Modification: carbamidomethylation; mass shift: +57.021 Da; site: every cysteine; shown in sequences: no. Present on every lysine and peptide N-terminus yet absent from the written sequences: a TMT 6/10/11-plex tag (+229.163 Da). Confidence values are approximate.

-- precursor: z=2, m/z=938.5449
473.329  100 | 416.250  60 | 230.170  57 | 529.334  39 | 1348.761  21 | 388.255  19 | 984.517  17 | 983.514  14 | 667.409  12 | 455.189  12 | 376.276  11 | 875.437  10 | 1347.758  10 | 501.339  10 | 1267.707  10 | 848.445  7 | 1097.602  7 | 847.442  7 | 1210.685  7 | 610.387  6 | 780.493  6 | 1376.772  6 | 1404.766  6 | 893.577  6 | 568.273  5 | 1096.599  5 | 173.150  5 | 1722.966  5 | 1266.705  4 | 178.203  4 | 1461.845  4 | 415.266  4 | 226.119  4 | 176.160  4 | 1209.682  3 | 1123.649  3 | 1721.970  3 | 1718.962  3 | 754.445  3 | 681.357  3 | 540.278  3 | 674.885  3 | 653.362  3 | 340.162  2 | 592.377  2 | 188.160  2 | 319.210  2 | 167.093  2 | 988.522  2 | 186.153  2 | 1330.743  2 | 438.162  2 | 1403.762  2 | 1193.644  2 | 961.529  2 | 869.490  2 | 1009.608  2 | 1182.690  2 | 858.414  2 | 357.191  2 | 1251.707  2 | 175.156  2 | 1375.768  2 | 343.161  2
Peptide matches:
1) WLPQNDLLGHPK [low]
2) WIPQNDLLGHPK [low]
These differ only by I and L, which have the same mass.
Ions assigned (top candidate):
- 226.119: internal PQ
- 230.170: tag ion
- 340.162: internal PQN
- 343.161: internal NDL
- 376.276: y1
- 388.255: a1
- 416.250: b1
- 455.189: internal PQND
- 473.329: y2
- 501.339: a2
- 529.334: b2
- 568.273: internal PQNDL
- 592.377: y3-H2O
- 610.387: y3
- 667.409: y4
- 681.357: internal PQNDLL
- 754.445: b4
- 780.493: y5
- 893.577: y6
- 983.514: b6
- 984.517: b6 iso1
- 1096.599: b7
- 1209.682: b8
- 1266.705: b9
- 1330.743: y10-NH3
- 1347.758: y10
- 1375.768: a10
- 1403.762: b10

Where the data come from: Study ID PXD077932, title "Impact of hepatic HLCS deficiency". The sample is from Mus musculus. Experimental condition: run type: fraction series; material: liver; genotype: Hlcs floxed; time: 24 h fasted; tmt mix: eGFP-injected control and iCre-injected Hlcs liver knockout; fraction: 11. Proteins were subjected to digestion with trypsin. The fragmentation method was HCD, and the measurements were made on Orbitrap Fusion Lumos.